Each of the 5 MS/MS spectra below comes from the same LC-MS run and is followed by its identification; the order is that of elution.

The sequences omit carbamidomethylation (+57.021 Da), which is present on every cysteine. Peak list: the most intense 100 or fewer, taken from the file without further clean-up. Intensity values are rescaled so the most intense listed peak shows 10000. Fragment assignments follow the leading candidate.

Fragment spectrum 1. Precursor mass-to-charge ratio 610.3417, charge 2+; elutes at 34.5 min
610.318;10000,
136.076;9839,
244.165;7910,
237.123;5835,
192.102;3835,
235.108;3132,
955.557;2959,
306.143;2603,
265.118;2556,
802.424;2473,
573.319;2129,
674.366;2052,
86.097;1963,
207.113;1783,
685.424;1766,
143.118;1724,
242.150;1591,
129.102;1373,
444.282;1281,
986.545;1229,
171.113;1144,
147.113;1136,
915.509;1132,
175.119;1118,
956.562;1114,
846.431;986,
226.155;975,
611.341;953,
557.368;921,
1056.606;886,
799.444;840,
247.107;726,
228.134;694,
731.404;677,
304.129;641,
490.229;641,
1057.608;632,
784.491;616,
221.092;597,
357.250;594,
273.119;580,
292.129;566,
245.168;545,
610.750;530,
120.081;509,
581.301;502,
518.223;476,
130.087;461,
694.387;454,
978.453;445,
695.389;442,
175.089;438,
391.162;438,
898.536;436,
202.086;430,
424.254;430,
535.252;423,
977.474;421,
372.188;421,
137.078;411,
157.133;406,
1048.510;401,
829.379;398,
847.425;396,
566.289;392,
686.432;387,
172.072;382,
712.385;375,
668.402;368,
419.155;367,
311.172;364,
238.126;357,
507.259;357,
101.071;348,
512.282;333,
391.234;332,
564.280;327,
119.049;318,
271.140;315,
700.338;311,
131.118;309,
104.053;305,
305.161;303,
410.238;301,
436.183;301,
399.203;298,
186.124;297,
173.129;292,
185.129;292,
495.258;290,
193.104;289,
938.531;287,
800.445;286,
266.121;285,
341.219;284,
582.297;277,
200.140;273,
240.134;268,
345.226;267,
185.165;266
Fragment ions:
- 86.097: imm L/I
- 101.071: imm Q
- 129.102: y1-H2O
- 130.087: y1-NH3
- 136.076: imm Y
- 137.078: imm Y isotope
- 147.113: y1
- 172.072: internal GN
- 200.140: internal VQ-CO
- 226.155: y2-H2O
- 228.134: internal VQ
- 237.123: a2
- 238.126: a2 isotope
- 242.150: internal QI
- 244.165: y2
- 245.168: y2 isotope
- 247.107: b2-H2O
- 265.118: b2
- 266.121: b2 isotope
- 271.140: internal GNV
- 273.119: internal TGN
- 304.129: b3-H2O
- 341.219: internal VQI
- 357.250: y3
- 372.188: internal TGNV
- 419.155: b4-NH3
- 436.183: b4
- 444.282: y4
- 507.259: a5
- 518.223: b5-NH3
- 535.252: b5
- 557.368: y5
- 668.402: y6-NH3
- 685.424: y6
- 686.432: y6 isotope
- 784.491: y7
- 898.536: y8
- 938.531: y9-NH3
- 955.557: y9
- 956.562: y9 isotope
- 1056.606: y10
- 1057.608: y10 isotope
Possible sequences: {"YTGNVQISIPK": "90%"}
Elemental formula: C55H90N14O17 | Monoisotopic mass: 1218.6608 Da | Bond coverage: 10 of 10 | Protein's organism: Psylliodes chrysocephalus

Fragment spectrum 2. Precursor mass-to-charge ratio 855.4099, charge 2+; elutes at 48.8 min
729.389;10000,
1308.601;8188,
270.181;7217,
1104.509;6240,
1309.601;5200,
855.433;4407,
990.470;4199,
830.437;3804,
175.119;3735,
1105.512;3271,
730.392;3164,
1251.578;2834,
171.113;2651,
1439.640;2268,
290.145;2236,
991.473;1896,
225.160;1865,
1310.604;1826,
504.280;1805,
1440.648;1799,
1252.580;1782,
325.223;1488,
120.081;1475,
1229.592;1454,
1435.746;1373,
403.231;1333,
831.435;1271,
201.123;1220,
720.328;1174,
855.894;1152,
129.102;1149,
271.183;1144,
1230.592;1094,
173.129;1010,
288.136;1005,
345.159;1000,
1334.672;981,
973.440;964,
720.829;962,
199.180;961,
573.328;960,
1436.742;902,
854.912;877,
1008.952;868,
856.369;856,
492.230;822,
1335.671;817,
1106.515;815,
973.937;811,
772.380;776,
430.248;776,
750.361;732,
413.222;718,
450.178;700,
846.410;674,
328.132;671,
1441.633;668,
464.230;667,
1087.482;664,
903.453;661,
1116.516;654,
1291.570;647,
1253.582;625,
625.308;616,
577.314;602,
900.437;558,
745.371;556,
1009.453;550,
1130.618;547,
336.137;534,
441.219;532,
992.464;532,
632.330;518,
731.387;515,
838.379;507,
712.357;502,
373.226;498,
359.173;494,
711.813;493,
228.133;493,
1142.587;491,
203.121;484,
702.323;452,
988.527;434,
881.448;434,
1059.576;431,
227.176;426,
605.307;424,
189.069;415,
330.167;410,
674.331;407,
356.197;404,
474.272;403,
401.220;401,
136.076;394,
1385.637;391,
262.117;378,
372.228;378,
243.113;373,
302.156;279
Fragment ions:
- 120.081: imm F
- 171.113: b2
- 175.119: y1
- 189.069: internal MG
- 262.117: internal FN
- 270.181: b3
- 271.183: b3 isotope
- 288.136: internal GVM
- 290.145: y2
- 330.167: internal TID
- 336.137: internal MGF
- 345.159: internal GVMG
- 373.226: a4
- 401.220: b4
- 403.231: y3
- 450.178: internal MGFN
- 504.280: y4
- 577.314: a6
- 605.307: b6
- 632.330: y5
- 702.323: b7-NH3
- 711.813: y12-NH3²⁺
- 712.357: y6-NH3
- 720.328: y12²⁺
- 720.829: y12²⁺ isotope
- 729.389: y6
- 730.392: y6 isotope
- 830.437: y7
- 831.435: y7 isotope
- 854.912: precursor²⁺
- 973.440: y8-NH3
- 990.470: y8
- 991.473: y8 isotope
- 1087.482: y9-NH3
- 1104.509: y9
- 1105.512: y9 isotope
- 1106.515: y9 2nd isotope
- 1251.578: y10
- 1252.580: y10 isotope
- 1253.582: y10 2nd isotope
- 1291.570: y11-NH3
- 1308.601: y11
- 1309.601: y11 isotope
- 1310.604: y11 2nd isotope
- 1439.640: y12
- 1440.648: y12 isotope
Possible sequences: {"IGVMGFNCTPQTIDR selected as M+1": "99%"}
Elemental formula: C72H117N21O23S2 | Monoisotopic mass: 1707.8073 Da | Bond coverage: 13 of 14 | Protein's organism: Psylliodes chrysocephalus

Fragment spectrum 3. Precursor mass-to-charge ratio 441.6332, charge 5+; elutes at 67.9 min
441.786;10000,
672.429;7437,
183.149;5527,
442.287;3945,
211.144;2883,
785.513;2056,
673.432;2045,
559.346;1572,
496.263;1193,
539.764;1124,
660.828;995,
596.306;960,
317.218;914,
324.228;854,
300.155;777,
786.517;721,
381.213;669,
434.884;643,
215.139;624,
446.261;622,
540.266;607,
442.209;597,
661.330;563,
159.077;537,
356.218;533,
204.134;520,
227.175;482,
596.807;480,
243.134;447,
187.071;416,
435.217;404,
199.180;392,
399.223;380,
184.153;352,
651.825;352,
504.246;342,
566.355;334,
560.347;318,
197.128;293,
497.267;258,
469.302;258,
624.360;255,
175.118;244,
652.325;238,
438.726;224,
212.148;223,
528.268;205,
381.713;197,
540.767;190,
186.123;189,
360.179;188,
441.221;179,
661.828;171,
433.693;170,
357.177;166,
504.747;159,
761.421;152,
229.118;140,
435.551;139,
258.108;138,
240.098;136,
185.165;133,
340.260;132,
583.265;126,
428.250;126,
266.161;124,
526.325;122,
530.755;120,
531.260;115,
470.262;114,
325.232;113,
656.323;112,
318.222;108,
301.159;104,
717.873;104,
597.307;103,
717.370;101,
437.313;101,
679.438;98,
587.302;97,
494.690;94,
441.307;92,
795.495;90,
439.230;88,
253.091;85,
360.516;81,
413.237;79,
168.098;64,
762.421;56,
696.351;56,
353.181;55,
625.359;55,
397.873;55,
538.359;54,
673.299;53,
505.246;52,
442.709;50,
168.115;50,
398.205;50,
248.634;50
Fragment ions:
- 159.077: a2
- 175.118: y1
- 187.071: b2
- 248.634: y4²⁺
- 300.155: b3
- 301.159: b3 isotope
- 356.218: internal LIE
- 357.177: internal VEQ
- 360.179: y9³⁺
- 360.516: y9³⁺ isotope
- 381.213: y6²⁺
- 381.713: y6²⁺ isotope
- 397.873: y10³⁺
- 398.205: y10³⁺ isotope
- 399.223: b4
- 413.237: internal ALVE
- 438.726: y7²⁺
- 439.230: y7²⁺ isotope
- 469.302: internal LIEI
- 470.262: internal LVEQ
- 496.263: y4
- 497.267: y4 isotope
- 504.246: y8²⁺
- 504.747: y8²⁺ isotope
- 505.246: y8²⁺ 2nd isotope
- 528.268: b5
- 530.755: y9-H2O²⁺
- 531.260: y9-H2O²⁺ isotope
- 539.764: y9²⁺
- 540.266: y9²⁺ isotope
- 540.767: y9²⁺ 2nd isotope
- 587.302: y10-H2O²⁺
- 596.306: y10²⁺
- 596.807: y10²⁺ isotope
- 597.307: y10²⁺ 2nd isotope
- 624.360: y5
- 625.359: y5 isotope
- 651.825: y11-H2O²⁺
- 652.325: y11-H2O²⁺ isotope
- 656.323: b6
- 660.828: y11²⁺
- 661.330: y11²⁺ isotope
- 661.828: y11²⁺ 2nd isotope
- 717.370: y12²⁺
- 717.873: y12²⁺ isotope
- 761.421: y6
- 762.421: y6 isotope
Possible sequences: {"DALVEQLIEIAMDHKPSHR selected as M+2": "99%"}
Elemental formula: C95H156N28O30S | Monoisotopic mass: 2201.1263 Da | Bond coverage: 15 of 18 | Protein's organism: Psylliodes chrysocephalus

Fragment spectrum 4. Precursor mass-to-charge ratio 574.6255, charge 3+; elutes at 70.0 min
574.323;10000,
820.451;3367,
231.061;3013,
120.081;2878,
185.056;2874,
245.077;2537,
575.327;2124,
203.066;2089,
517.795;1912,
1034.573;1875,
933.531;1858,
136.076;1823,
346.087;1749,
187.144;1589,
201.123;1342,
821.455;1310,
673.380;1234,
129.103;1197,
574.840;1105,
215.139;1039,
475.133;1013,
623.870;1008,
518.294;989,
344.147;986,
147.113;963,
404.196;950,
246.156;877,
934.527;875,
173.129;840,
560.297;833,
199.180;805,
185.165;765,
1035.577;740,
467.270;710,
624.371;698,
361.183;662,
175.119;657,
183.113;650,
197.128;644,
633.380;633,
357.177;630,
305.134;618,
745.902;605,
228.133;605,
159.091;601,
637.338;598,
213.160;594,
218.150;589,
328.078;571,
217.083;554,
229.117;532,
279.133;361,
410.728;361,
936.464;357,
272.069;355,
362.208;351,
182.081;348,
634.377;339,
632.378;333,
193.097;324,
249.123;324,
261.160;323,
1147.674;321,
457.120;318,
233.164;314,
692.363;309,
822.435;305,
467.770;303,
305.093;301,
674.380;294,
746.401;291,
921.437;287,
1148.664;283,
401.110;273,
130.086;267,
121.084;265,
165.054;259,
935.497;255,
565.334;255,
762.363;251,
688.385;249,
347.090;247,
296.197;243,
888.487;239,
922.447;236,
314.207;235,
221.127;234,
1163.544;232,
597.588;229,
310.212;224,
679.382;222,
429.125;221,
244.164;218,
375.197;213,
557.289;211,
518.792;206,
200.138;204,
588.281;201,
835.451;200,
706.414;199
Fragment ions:
- 120.081: imm F
- 121.084: imm F isotope
- 129.103: y1-H2O
- 130.086: y1-NH3
- 147.113: y1
- 185.165: internal VL-CO
- 187.144: internal LT-CO
- 197.128: internal LT-H2O
- 201.123: internal EV-CO
- 203.066: a2
- 213.160: internal VL
- 215.139: internal LT
- 217.083: internal DE-CO
- 229.117: internal EV
- 231.061: b2
- 233.164: internal IF-CO
- 245.077: internal DE
- 261.160: internal IF
- 296.197: internal VLT-H2O
- 314.207: internal VLT
- 328.078: b3-H2O
- 344.147: internal DEV
- 346.087: b3
- 347.090: b3 isotope
- 362.208: internal TIF
- 404.196: y3
- 410.728: y6²⁺
- 457.120: b4-H2O
- 467.270: y7²⁺
- 467.770: y7²⁺ isotope
- 475.133: b4
- 517.795: y8²⁺
- 518.294: y8²⁺ isotope
- 518.792: y8²⁺ 2nd isotope
- 560.297: y4
- 565.334: y9-H2O²⁺
- 623.870: y10²⁺
- 624.371: y10²⁺ isotope
- 673.380: y5
- 674.380: y5 isotope
- 679.382: y11-H2O²⁺
- 688.385: y11²⁺
- 745.902: y12²⁺
- 746.401: y12²⁺ isotope
- 820.451: y6
- 821.455: y6 isotope
- 933.531: y7
- 934.527: y7 isotope
- 1034.573: y8
- 1035.577: y8 isotope
- 1147.674: y9
Possible sequences: {"DDDEVLTIFLRPCK selected as M+1": "99%"}
Elemental formula: C75H121N19O25S | Monoisotopic mass: 1719.8502 Da | Bond coverage: 11 of 13 | Protein's organism: Psylliodes chrysocephalus

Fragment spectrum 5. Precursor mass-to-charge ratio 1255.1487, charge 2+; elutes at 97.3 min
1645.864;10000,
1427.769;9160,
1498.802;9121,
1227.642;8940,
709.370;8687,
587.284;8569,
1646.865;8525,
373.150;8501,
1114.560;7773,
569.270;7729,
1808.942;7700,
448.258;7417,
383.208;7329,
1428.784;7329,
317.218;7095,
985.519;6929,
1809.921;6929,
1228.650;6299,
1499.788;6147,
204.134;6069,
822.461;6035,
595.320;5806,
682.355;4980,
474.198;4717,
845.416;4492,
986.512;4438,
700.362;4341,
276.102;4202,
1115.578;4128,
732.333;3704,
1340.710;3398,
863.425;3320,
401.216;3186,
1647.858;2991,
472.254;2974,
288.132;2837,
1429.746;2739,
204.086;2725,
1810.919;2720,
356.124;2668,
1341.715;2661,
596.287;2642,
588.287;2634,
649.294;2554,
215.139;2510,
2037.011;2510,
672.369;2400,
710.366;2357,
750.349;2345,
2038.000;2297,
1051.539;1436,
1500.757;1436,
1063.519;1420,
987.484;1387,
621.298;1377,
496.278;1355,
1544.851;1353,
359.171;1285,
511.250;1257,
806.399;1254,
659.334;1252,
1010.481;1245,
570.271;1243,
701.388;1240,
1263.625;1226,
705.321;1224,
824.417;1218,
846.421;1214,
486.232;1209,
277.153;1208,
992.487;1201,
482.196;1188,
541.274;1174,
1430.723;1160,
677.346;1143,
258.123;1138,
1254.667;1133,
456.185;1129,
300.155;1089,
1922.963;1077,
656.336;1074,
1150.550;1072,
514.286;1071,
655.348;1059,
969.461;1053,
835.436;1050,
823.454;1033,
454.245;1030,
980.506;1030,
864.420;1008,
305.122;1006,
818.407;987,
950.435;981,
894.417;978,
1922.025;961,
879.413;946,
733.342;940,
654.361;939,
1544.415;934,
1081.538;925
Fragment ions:
- 204.134: y2
- 215.139: b2
- 258.123: internal WA
- 277.153: internal LY
- 288.132: internal TW
- 300.155: internal ADL
- 317.218: y3
- 359.171: internal TWA
- 373.150: internal WAD
- 383.208: b3-H2O
- 401.216: b3
- 448.258: y4
- 454.245: b4-H2O
- 472.254: b4
- 474.198: internal TWAD
- 486.232: internal WADL
- 569.270: b5-H2O
- 570.271: b5-H2O isotope
- 587.284: b5
- 588.287: b5 isotope
- 595.320: y5
- 672.369: a6
- 682.355: b6-H2O
- 700.362: b6
- 709.370: y6
- 822.461: y7
- 835.436: a7
- 845.416: b7-H2O
- 846.421: b7-H2O isotope
- 863.425: b7
- 985.519: y8
- 992.487: b8-H2O
- 1010.481: b8
- 1063.519: b9-H2O
- 1081.538: b9
- 1114.560: y9
- 1150.550: b10-H2O
- 1227.642: y10
- 1228.650: y10 isotope
- 1263.625: b11-H2O
- 1340.710: y11
- 1341.715: y11 isotope
- 1427.769: y12
- 1428.784: y12 isotope
- 1498.802: y13
- 1645.864: y14
- 1646.865: y14 isotope
- 1647.858: y14 2nd isotope
- 1808.942: y15
- 1922.025: y16
- 2037.011: y17
- 2038.000: y17 isotope
Possible sequences: {"LTWADLYFASLLEYLNFMLGK selected as M+1": "99%"}
Elemental formula: C122H178N24O31S | Monoisotopic mass: 2507.2811 Da | Bond coverage: 18 of 20 | Protein's organism: Psylliodes chrysocephalus

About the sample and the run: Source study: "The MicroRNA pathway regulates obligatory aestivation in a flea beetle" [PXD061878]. organism=Psylliodes chrysocephalus. Sample details: material: whole body, adult females (pool of 4). Proteins were digested with trypsin. The mass spectrometer used was Q Exactive, with HCD as the fragmentation method.